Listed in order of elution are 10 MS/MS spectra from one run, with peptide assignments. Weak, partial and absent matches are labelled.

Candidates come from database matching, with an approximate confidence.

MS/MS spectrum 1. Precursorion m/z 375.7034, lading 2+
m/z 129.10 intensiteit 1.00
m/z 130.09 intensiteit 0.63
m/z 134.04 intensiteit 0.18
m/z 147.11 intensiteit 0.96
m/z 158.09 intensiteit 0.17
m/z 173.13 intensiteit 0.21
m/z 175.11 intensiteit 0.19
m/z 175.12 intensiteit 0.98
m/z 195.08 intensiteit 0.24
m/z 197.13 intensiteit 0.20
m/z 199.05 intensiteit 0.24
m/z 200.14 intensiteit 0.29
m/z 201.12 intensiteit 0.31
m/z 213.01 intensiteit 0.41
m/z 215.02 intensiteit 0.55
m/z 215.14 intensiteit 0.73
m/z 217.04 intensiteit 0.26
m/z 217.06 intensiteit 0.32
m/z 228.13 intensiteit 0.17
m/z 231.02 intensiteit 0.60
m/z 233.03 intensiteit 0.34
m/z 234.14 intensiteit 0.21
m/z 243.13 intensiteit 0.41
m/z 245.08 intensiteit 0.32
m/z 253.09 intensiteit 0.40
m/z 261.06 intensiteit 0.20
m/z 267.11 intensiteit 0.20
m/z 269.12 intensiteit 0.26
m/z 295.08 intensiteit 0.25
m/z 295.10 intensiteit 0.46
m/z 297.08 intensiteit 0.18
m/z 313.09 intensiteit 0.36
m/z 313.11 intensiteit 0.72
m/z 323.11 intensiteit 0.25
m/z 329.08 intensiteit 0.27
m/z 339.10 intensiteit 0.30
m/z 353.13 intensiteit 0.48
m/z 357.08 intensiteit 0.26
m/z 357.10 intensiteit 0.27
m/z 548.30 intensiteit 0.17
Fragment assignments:
  129.10 y1-H2O+
  130.09 y1-NH3+
  147.11 y1+
  175.11 a2+
  234.14 y2+
  548.30 y5+
Assignment: TTNLSSK
Estimated probability: 85%
Next best: LSQTSSK 5%
Different peptides fit this precursor.
Calculated monoisotopic mass: 749.3919 Da
Protein: Exocyst complex component 5 (EXOC5, O00471)
Precursor neutral mass: 749.392 Da

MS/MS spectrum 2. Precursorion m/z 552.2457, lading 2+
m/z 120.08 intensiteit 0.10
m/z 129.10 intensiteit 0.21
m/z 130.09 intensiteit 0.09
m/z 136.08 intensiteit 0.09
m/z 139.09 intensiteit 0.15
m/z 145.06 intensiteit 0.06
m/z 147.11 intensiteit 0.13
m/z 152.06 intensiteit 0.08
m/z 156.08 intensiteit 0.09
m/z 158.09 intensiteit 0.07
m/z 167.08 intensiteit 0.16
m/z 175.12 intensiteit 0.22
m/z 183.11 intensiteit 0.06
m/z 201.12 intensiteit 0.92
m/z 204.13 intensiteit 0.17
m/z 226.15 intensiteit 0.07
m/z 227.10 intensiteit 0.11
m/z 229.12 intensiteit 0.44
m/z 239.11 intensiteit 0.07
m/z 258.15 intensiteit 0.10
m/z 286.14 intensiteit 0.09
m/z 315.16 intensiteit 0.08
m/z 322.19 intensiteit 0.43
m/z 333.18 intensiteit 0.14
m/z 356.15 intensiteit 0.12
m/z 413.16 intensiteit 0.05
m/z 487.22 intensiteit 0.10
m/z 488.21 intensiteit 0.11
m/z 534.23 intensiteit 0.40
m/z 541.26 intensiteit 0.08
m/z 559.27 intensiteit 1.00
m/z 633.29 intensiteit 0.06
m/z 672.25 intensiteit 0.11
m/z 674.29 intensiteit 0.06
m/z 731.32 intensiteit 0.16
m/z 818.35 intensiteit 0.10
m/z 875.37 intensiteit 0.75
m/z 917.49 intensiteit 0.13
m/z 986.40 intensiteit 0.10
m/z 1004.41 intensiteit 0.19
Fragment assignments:
  129.10 y1-H2O+
  130.09 y1-NH3+
  145.06 internal-GS
  147.11 y1+
  201.12 a2+
  204.13 y2+
  227.10 internal-PE
  229.12 b2+
  286.14 b3+
  315.16 y3-H2O+
  333.18 y3+
  356.15 internal-PEE
  413.16 internal-PEEG
  541.26 y5-H2O+
  559.27 y5+
  674.29 y6+
  731.32 y7+
  818.35 y8+
  875.37 y9+
  986.40 y10-H2O+
  1004.41 y10+
Assignment: VEGSGDPEEGK
Estimated probability: 99%
Calculated monoisotopic mass: 1102.4778 Da
Protein: Non-receptor tyrosine-protein kinase TYK2 (TYK2, P29597)
Precursor neutral mass: 1102.477 Da

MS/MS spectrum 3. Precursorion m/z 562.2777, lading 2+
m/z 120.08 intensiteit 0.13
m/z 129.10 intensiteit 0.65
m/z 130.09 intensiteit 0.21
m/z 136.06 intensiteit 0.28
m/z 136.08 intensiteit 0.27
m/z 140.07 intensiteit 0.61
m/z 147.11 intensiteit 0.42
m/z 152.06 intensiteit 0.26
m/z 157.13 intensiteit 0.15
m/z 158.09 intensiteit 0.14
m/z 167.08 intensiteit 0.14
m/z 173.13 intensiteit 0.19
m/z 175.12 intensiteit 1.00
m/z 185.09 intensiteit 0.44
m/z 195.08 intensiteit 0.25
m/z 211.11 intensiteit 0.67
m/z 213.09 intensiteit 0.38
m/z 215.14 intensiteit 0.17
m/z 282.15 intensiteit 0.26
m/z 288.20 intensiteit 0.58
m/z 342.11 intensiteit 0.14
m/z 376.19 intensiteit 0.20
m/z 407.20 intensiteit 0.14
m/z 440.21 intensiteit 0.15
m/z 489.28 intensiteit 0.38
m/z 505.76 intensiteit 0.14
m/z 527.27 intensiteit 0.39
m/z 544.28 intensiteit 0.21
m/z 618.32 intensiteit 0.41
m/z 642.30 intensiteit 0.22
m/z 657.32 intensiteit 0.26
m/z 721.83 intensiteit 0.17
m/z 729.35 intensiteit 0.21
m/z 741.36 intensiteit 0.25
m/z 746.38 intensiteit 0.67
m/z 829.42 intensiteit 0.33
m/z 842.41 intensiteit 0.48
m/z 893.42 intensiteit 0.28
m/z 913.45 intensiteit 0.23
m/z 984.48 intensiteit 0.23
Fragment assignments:
  140.07 b1+
  158.09 y1-NH3+
  175.12 y1+
  211.11 b2+
  282.15 b3+
  527.27 y4+
  642.30 y5+
  741.36 y6+
  842.41 y7+
  913.45 y8+
  984.48 y9+
Assignment: [Acetyl]-PAATVDHSQR
Estimated probability: 99%
Calculated monoisotopic mass: 1122.5418 Da
Protein: CCR4-NOT transcription complex subunit 7 (CNOT7, Q9UIV1)
Precursor neutral mass: 1122.541 Da

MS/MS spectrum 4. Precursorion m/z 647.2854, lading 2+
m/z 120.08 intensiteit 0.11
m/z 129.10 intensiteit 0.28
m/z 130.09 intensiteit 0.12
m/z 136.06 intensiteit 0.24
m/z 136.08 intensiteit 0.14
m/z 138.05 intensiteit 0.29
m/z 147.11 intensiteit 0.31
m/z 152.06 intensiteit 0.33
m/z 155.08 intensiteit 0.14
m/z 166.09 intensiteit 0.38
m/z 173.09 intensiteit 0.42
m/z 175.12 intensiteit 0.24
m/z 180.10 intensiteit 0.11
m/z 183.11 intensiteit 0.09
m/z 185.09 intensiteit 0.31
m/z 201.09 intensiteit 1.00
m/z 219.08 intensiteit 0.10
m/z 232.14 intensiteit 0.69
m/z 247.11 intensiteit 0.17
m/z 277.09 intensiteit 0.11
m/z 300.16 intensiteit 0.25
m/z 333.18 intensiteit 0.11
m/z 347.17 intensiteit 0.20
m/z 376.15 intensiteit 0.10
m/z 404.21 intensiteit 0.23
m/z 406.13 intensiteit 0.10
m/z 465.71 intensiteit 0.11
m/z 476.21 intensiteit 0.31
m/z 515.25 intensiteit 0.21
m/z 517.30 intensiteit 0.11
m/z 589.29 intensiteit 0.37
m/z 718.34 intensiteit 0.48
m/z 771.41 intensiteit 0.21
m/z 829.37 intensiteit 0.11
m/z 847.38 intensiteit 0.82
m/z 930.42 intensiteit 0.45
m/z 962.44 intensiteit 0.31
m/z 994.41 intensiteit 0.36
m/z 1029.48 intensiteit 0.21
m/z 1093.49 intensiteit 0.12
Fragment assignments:
  173.09 a2+
  175.12 y1+
  201.09 b2+
  232.14 y2+
  247.11 internal-VM[Oxidation]
  277.09 internal-M[Oxidation]E
  300.16 b3+
  347.17 y3+
  376.15 internal-EVM[Oxidation]
  406.13 internal-M[Oxidation]EE
  476.21 y4+
  589.29 y5+
  718.34 y6+
  829.37 y7-H2O+
  847.38 y7+
  930.42 y8-CH4SO+
  994.41 y8+
  1029.48 y9-CH4SO+
  1093.49 y9+
Assignment: AEVM[Oxidation]EEIEDGR
Estimated probability: 99%
Calculated monoisotopic mass: 1292.5554 Da
Protein: Serine/threonine-protein kinase 10 (STK10, O94804)
Precursor neutral mass: 1292.556 Da

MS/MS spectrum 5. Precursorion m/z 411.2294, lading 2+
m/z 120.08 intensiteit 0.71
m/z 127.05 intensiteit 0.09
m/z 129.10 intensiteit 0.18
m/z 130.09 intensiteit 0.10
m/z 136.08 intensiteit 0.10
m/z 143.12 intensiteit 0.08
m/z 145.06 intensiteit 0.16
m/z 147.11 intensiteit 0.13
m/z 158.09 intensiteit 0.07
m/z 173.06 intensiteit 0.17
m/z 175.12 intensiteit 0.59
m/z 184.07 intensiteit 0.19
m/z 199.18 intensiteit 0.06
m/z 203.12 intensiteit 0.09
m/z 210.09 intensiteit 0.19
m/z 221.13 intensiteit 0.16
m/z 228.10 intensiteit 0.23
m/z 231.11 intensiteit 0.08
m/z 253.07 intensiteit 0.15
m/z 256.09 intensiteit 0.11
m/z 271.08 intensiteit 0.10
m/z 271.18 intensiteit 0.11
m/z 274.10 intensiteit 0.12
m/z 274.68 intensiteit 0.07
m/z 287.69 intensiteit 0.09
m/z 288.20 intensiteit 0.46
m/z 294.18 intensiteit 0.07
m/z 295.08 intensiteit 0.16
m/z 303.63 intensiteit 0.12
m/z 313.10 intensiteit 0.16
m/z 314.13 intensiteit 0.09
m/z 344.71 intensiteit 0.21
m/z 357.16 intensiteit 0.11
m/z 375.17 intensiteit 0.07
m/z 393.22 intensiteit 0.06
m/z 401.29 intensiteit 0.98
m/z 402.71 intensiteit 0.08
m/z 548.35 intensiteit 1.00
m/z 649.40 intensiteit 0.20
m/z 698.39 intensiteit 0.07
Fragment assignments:
  120.08 immonium F
  145.06 a2+
  158.09 y1-NH3+
  173.06 b2+
  175.12 y1+
  256.09 b3-H2O+
  271.18 y2-NH3+
  274.10 b3+
  274.68 y4++
  288.20 y2+
  344.71 y6-H2O++
  401.29 y3+
  402.71 p-NH3++
  548.35 y4+
  649.40 y5+
Assignment: DGTFLIR
Estimated probability: 70%
Next best: DGTFLLR 30%
Leucine and isoleucine cannot be told apart here.
Precursor neutral mass: 820.444 Da

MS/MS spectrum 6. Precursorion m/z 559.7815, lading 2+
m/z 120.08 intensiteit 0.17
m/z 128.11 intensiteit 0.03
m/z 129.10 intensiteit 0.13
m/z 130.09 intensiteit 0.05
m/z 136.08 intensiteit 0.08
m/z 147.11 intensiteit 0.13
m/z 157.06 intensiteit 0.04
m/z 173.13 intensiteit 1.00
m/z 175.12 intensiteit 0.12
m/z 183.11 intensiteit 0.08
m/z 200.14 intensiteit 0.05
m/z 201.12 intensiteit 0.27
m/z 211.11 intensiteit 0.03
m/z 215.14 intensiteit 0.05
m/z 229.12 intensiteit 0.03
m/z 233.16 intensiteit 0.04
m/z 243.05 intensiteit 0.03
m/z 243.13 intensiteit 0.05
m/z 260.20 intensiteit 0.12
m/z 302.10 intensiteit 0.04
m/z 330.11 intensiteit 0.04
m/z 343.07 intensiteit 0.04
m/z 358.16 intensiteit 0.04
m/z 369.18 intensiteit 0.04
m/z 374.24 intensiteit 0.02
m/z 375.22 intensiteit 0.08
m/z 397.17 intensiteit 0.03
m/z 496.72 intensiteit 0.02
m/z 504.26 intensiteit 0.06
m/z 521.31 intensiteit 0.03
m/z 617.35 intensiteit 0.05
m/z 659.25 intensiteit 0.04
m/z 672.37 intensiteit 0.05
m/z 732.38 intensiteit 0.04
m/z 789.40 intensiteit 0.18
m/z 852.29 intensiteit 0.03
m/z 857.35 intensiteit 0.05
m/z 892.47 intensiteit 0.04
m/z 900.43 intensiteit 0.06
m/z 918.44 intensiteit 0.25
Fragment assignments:
  129.10 y1-H2O+
  130.09 y1-NH3+
  147.11 y1+
  173.13 a2+
  183.11 b2-H2O+
  201.12 b2+
  215.14 internal-LE-CO
  229.12 internal-DL
  243.13 internal-LE
  260.20 y2+
  302.10 internal-EGD
  358.16 internal-DLE
  369.18 b4-H2O+
  375.22 y3+
  504.26 y4+
  617.35 y5+
  732.38 y6+
  789.40 y7+
  900.43 y8-H2O+
  918.44 y8+
Assignment: SLEGDLEDLK
Estimated probability: 99%
Calculated monoisotopic mass: 1117.5503 Da
Protein: Lamin-B1 (LMNB1, P20700)
Precursor neutral mass: 1117.548 Da

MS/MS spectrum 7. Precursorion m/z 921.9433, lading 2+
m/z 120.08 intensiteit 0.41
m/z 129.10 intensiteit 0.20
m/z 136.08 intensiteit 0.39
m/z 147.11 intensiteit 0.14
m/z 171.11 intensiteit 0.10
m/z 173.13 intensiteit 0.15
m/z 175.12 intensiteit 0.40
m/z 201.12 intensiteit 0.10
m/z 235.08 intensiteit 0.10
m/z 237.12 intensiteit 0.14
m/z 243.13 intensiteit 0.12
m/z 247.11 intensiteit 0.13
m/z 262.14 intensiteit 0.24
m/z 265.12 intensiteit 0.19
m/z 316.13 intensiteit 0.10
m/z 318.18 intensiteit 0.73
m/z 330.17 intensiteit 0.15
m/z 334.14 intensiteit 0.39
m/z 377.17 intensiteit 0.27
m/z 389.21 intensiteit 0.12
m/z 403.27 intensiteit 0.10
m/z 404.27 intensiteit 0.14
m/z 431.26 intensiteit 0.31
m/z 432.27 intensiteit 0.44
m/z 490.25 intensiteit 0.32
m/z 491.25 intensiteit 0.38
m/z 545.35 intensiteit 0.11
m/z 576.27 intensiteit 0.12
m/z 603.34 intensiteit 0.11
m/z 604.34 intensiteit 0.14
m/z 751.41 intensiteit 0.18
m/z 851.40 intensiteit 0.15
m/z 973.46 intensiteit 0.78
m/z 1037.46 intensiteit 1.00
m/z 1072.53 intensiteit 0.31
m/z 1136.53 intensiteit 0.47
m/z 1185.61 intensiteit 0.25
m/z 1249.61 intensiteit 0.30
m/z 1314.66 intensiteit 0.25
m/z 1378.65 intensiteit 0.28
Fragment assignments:
  136.08 immonium Y
  175.12 y1+
  237.12 a2+
  247.11 b2-H2O+
  265.12 b2+
  330.17 internal-SIE
  334.14 b3-H2O+
  389.21 y3+
  576.27 b5-H2O+
  851.40 y7+
  973.46 y9-CH4SO+
  1037.46 y9+
  1072.53 y10-CH4SO+
  1136.53 y10+
  1185.61 y11-CH4SO+
  1249.61 y11+
  1314.66 y12-CH4SO+
  1378.65 y12+
Assignment: YTSIELVGEM[Oxidation]SEVVDR
Estimated probability: 99%
Calculated monoisotopic mass: 1841.8717 Da
Protein: Transportin-3 (TNPO3, Q9Y5L0)
Precursor neutral mass: 1841.872 Da

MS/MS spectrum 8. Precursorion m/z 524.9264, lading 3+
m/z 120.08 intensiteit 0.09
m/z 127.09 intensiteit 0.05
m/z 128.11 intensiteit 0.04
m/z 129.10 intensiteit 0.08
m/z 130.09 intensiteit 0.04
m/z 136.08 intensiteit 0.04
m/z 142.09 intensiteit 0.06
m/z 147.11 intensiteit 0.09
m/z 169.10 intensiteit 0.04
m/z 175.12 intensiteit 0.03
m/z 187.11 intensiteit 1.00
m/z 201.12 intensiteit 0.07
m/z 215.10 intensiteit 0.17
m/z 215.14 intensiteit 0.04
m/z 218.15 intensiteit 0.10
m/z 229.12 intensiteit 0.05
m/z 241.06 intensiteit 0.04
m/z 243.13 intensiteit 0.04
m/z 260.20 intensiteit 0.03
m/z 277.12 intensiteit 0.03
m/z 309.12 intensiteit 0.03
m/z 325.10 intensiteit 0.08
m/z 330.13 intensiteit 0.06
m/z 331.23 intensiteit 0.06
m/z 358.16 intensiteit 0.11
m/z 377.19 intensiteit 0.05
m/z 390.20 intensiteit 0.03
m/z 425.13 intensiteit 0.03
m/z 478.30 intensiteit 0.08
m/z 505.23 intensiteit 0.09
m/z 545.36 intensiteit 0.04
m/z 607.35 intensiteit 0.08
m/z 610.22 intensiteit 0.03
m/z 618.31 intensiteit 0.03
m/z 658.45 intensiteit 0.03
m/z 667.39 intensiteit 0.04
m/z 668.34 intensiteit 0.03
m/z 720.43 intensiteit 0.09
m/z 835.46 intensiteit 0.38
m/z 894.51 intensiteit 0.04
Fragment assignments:
  120.08 immonium F
  129.10 y1-H2O+
  130.09 y1-NH3+
  147.11 y1+
  260.20 y2+
  545.36 y5+
  610.22 b5+
  658.45 y6+
Assignment: M[Oxidation]FEGEM[Oxidation]ASLTAILK
Estimated probability: 90%
Calculated monoisotopic mass: 1571.7575 Da
Protein: Ketosamine-3-kinase (FN3KRP, Q9HA64)
Precursor neutral mass: 1571.757 Da
Probably mixed in: DVDLEFLAK (2+), giving b2+ 215.10, y2+ 218.15, b3+ 330.13, y3+ 331.23, y4+ 478.30, y5+ 607.35, y6+ 720.43, y7+ 835.46

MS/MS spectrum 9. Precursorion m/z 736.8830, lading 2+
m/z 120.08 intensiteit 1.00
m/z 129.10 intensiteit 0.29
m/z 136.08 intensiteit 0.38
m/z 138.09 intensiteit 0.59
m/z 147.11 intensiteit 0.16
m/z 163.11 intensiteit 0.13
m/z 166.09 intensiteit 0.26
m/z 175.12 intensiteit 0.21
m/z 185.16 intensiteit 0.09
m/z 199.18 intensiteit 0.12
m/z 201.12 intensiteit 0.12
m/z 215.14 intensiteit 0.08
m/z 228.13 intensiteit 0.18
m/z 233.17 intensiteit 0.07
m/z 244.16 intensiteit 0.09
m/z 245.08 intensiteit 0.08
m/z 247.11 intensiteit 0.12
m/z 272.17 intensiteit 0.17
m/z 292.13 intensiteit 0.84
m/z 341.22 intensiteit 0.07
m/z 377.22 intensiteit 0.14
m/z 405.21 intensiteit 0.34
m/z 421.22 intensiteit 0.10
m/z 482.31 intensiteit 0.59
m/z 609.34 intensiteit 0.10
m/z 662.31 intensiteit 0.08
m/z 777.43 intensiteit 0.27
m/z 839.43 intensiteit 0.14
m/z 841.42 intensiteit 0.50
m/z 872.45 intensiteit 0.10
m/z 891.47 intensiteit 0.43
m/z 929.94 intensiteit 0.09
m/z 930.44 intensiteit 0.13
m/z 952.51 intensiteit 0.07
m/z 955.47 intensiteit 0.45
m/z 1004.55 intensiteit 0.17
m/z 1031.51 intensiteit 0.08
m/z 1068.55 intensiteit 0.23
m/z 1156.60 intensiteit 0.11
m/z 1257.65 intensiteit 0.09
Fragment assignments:
  120.08 immonium F
  175.12 y1+
  228.13 internal-IN
  272.17 y2+
  292.13 b3+
  341.22 internal-LIN
  377.22 a4+
  405.21 b4+
  421.22 y7++
  482.31 y4+
  777.43 y7-CH4SO+
  841.42 y7+
  891.47 y8-CH4SO+
  955.47 y8+
  1004.55 y9-CH4SO+
  1068.55 y9+
Assignment: SGFLINPM[Oxidation]DPIPR
Estimated probability: 99%
Calculated monoisotopic mass: 1471.7493 Da
Protein: Nesprin-3 (SYNE3, Q6ZMZ3)
Precursor neutral mass: 1471.751 Da

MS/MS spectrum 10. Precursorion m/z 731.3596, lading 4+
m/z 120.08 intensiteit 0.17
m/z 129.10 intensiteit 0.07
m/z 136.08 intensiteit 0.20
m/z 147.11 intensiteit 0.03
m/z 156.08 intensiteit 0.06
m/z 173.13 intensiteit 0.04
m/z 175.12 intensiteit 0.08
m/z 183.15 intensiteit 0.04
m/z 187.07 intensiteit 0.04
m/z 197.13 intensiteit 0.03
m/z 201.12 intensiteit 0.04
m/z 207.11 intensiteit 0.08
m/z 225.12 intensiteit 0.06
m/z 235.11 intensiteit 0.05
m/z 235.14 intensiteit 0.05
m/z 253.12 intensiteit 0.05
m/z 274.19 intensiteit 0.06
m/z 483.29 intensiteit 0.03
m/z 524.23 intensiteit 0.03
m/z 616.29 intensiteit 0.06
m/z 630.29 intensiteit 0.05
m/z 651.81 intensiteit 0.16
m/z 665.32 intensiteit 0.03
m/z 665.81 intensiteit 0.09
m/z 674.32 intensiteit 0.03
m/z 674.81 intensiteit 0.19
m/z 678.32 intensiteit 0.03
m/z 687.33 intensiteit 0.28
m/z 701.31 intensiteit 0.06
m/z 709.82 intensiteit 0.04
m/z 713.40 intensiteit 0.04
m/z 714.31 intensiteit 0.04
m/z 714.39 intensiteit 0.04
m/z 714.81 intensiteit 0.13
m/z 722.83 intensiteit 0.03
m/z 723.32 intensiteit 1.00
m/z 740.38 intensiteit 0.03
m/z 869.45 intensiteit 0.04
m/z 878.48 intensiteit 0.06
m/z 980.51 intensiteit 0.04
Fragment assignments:
  136.08 immonium Y
  175.12 y1+
  207.11 a2+
  235.11 b2+
  869.45 y14++
  878.48 y7+
Assignment: AYGEVYAAVM[Oxidation]NPINEYKDPENILHR
Estimated probability: 60%
Precursor neutral mass: 2921.409 Da

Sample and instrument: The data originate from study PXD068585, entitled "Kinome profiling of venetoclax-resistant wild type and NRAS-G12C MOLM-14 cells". Origin (species): Homo sapiens. Proteins were digested with trypsin. Instrument used: Q Exactive HF. Fragmentation used: HCD.